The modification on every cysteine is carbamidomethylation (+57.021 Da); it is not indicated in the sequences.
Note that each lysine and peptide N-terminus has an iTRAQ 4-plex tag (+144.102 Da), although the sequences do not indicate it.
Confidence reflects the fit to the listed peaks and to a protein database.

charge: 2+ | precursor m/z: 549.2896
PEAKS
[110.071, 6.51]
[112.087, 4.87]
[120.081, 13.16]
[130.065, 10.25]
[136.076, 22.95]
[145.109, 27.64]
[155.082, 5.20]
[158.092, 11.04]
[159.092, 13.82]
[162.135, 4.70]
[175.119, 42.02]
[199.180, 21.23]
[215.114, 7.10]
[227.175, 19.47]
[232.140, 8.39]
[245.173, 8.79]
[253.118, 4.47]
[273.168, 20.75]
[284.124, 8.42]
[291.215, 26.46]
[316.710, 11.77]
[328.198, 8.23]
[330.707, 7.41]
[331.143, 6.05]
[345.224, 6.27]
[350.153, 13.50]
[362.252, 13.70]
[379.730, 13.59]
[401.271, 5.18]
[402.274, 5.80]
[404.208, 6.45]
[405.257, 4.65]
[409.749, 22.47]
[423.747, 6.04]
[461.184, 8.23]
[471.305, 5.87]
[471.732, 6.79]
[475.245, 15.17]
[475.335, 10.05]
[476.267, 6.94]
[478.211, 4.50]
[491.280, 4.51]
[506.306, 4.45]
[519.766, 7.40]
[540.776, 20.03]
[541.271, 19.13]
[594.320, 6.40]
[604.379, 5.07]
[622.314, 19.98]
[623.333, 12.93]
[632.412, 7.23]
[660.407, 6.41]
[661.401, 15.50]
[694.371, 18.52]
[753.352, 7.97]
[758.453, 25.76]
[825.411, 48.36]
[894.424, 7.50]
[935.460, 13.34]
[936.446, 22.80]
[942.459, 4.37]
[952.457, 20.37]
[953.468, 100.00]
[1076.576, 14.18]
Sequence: QMAFMLGR, 0.99
PTMs: only the fixed ones | Chemical formula: C45[13C]3H80N13[15N]O11S2 | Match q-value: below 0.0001 | Neutral mass: 1096.565 Da | Order not fixed by the main ion series: none
Peak annotations:
112.087,R-NH3 immonium
120.081,F immonium
145.109,tag ion
158.092,y(1)-NH3
175.119,y(1)
215.114,y(2)-NH3
232.140,y(2)
245.173,a(1)
273.168,b(1)
328.198,y(3)-NH3
345.224,y(3)
350.153,internal-MAF
404.208,b(2)
475.245,b(3)
476.267,y(4)
540.776,p-NH3++
594.320,a(4)
622.314,b(4)
623.333,y(5)
694.371,y(6)
753.352,b(5)
825.411,y(7)

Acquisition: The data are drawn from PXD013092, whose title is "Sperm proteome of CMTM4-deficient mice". Source species: Mus musculus. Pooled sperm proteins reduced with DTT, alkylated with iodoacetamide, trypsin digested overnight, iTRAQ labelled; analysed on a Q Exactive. The sample: material: sperm; itraq mix: Cmtm4 knockout and wild type. Proteolysis was carried out with trypsin. The instrument was Q Exactive.